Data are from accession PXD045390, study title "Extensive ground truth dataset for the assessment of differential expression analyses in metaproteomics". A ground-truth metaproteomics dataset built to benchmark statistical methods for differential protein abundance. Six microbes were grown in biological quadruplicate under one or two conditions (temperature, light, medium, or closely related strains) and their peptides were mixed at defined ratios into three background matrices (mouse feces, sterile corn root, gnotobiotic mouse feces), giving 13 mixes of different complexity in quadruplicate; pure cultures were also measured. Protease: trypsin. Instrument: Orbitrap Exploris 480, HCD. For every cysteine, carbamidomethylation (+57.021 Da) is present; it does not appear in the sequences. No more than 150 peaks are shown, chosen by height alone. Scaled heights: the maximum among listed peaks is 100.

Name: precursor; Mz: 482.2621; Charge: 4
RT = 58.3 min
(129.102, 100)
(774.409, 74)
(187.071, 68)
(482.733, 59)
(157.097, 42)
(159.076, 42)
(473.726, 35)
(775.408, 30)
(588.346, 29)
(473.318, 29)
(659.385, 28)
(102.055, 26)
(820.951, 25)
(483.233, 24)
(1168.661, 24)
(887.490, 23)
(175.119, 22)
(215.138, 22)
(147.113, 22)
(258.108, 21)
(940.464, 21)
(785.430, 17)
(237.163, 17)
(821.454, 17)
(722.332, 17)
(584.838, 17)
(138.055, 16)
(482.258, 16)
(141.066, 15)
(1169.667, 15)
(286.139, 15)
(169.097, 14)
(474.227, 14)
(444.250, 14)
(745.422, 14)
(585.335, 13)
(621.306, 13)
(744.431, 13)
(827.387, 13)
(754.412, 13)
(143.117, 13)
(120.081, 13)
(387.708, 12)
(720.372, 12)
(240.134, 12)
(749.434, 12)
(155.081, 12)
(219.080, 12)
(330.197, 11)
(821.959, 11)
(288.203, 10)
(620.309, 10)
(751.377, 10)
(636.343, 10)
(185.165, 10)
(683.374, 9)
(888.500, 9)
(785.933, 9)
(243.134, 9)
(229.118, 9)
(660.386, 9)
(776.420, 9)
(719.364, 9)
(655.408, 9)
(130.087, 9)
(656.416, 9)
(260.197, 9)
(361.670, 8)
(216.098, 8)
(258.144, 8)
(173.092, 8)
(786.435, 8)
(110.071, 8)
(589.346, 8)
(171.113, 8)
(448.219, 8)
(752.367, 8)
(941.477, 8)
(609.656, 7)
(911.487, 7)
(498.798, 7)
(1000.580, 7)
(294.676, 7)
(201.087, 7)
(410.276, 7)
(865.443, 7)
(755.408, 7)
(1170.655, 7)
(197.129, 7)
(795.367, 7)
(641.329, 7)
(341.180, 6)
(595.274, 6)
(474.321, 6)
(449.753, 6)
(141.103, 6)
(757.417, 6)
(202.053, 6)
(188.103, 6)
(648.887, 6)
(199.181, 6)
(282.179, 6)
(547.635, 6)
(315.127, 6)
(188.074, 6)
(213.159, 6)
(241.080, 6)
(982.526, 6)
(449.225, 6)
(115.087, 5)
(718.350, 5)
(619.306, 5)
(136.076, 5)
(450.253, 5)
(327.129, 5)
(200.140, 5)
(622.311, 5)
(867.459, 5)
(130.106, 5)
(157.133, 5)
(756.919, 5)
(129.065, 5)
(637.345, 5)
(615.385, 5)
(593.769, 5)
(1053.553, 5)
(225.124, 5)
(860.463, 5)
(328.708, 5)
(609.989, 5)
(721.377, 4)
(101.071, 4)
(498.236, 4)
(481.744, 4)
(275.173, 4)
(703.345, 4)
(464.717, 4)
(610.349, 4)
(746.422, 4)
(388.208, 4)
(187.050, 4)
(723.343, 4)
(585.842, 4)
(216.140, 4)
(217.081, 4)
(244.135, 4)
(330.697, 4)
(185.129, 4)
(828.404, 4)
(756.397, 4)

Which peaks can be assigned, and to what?
175.119 y1, 288.203 y2, 473.318 y4, 237.163 y4^2, 588.346 y5, 294.676 y5^2, 659.385 y6, 330.197 y6^2, 774.409 y7, 387.708 y7^2, 887.490 y8, 444.250 y8^2, 1000.580 y9, 1168.661 y11, 584.838 y11^2, 648.887 y12^2, 756.919 y14^2, 785.430 y15^2, 820.951 y16^2, 547.635 y16^3, 609.656 y18^3, 157.097 b2, 286.139 b3, 200.140 y3-NH3^2, 756.397 y7-H2O, 718.350 b15-H2O^2, 867.459 b18-H2O^2, 129.102 a2, 258.144 a3, 482.258 prec^4, 101.071 int(AG-CO), 129.065 int(AG), 141.103 int(PA-CO), 157.133 int(AL-CO), 159.076 int(GE-CO), 169.097 int(PA), 173.092 int(EA-CO), 185.129 int(AL), 187.071 int(GE), 201.087 int(EA), 216.098 int(AGS), 217.081 int(SE), 229.118 int(LD), 258.108 int(GEA), 282.179 int(PAL), 315.127 int(GEAG), 410.276 int(KPAL), 102.055 immonium E, 130.106 a2 isotope, 188.074 int(GE) isotope, 330.697 y6^2 isotope, 388.208 y7^2 isotope, 474.321 y4 isotope, 585.335 y11^2 isotope, 585.842 y11^2 2nd isotope, 589.346 y5 isotope, 609.989 y18^3 isotope, 660.386 y6 isotope, 757.417 y14^2 isotope, 775.408 y7 isotope, 785.933 y15^2 isotope, 786.435 y15^2 2nd isotope, 821.454 y16^2 isotope, 821.959 y16^2 2nd isotope, 888.500 y8 isotope, 1169.667 y11 isotope

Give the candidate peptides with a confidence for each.
1) VGEAGSEKPALLDADGKIR, firm

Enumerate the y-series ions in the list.
y1, y2, y4, y5, y6, y7, y8, y9, y11, y12, y14, y15, y16 and y18.

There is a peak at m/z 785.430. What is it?
The signal at m/z 785.430 is annotated y15^2: the last 15 residues (GSEKPALLDADGKIR), charge 2+.

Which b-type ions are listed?
b2 and b3.

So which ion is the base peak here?
Assignment for m/z 129.102: a2, i.e. the first 2 residues (VG), charge 1+, minus CO.